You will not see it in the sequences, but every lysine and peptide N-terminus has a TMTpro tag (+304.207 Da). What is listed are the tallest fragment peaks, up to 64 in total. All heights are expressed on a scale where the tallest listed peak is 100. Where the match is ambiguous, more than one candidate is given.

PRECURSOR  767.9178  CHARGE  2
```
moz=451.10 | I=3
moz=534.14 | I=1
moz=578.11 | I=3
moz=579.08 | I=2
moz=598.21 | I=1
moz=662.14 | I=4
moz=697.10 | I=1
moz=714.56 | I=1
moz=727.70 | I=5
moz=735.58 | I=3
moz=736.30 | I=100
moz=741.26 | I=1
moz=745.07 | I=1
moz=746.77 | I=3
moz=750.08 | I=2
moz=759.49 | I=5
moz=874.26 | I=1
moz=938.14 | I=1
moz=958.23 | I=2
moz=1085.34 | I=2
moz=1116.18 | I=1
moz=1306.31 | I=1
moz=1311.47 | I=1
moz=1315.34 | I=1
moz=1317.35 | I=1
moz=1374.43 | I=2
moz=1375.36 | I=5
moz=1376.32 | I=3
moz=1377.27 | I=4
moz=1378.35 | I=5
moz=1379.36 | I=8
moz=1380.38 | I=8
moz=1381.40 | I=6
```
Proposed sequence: none found
Measured neutral mass: 1533.821 Da

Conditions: The sample originates from Bacillus phage SPO1. Sample details: material: phage-infected cell lysate; extract: soluble protein after heat treatment (PISA); multiplexed conditions: buffer control, 3′3′-cGAMP 200 µM, 3′3′-cGG 200 µM; heat gradient 48–58 °C. The proteins underwent trypsin digestion. The spectra come from Orbitrap Eclipse, and fragmentation was by CID. Fragment tolerance: 0.5 m/z.